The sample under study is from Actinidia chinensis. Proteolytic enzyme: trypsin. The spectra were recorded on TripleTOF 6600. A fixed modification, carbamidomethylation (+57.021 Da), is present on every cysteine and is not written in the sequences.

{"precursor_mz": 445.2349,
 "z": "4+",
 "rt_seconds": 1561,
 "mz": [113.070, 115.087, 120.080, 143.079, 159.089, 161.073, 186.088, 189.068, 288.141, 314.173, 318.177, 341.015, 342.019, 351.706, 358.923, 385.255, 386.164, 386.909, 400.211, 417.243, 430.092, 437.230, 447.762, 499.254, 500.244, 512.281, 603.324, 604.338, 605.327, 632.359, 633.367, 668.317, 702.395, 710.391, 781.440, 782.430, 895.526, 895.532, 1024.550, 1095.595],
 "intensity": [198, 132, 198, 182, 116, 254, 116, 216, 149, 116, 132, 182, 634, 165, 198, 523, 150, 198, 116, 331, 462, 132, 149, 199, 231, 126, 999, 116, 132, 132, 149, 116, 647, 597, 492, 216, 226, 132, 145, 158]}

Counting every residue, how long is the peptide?
Residue count: 17.

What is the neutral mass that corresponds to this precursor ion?
1776.910 Da [(m/z − 1.00728) × 4].

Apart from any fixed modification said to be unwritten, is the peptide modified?
Nope.

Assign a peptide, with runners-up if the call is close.
AAQDIANAELASTHPIR
Estimated probability: 0.99

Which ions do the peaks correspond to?
385.255: y3 +PIR | 710.391: y6 +STH | 781.440: y7 +A | 447.762: y8++ +L | 512.281: y9++ +E | 143.079: b2 +AA | 386.164: b4 +QD | 499.254: b5 +I | 115.087: a2

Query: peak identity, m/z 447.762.
That's y8++ at m/z 447.762, in other words the last 8 residues (LASTHPIR), charge 2+.

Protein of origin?
14-3-3-like protein (CEY00_Acc11668, A0A2R6R2U7), residues 162 to 178; number of other genes with the same peptide: 3.